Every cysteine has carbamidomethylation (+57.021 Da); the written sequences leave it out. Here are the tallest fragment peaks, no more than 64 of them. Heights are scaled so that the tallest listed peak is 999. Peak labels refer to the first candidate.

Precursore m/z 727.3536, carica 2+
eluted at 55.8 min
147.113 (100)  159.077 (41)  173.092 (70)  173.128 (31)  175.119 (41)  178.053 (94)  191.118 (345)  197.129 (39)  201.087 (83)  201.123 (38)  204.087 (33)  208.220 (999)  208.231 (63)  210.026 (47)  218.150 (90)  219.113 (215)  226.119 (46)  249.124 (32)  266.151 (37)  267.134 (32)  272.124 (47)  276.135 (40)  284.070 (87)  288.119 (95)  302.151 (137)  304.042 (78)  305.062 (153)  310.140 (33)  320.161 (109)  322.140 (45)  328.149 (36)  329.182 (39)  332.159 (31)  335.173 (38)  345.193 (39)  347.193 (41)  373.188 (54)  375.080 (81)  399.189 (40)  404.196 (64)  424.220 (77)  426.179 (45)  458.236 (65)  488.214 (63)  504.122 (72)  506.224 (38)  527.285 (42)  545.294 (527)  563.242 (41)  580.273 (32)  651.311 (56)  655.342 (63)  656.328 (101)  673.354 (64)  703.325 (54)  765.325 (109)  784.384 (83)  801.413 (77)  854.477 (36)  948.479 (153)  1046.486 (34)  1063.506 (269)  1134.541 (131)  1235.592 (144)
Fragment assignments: y(5) = 545.294; a(2) = 191.118; y(9) = 1063.506; b(2) = 219.113; y(8) = 948.479; y(11) = 1235.592; b(3)-H2O = 302.151; y(10) = 1134.541; b(3) = 320.161; y(6)-NH3 = 656.328; y(1) = 147.113; internal TAD = 288.119; y(2) = 218.150; y(7)-NH3 = 784.384; internal EA = 201.087; y(7) = 801.413; internal TA = 173.092; y(6) = 673.354; internal FQQ = 404.196; y(6)-H2O = 655.342; b(5)-H2O = 488.214; b(4)-H2O = 373.188; internal QP = 226.119; y(5)-H2O = 527.285; y(3) = 347.193; internal FQ = 276.135; internal PTEA = 399.189; y(3)-H2O = 329.182; b(5) = 506.224; y(2)-NH3 = 201.123; internal PTE = 328.149; y(9)-NH3 = 1046.486; internal PTE-H2O = 310.140; internal FT = 249.124
ID: AFTADFQQPTEAK [confident, 99%]
Mods: none | Elemental formula: C65H96N16O22 | Calculated mass: 1452.6885 Da | Share of listed intensity explained: 57% | Bonds covered: 10 of 12 | Protein match: Serine protease inhibitor A3K (Serpina3k, P07759) | Protein positions: 164-176 | Species: Mus musculus | Precursor neutral mass: 1452.693 Da | Termini: one end was not made by the enzyme | Residues the ladder does not order: A1-F2, P9-T10

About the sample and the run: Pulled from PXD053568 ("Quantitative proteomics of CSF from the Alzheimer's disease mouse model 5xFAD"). Biological source: Mus musculus. Recorded for this sample: material: cerebrospinal fluid. The protease used was trypsin. MS2 spectra: HCD, acquired on Q Exactive HF.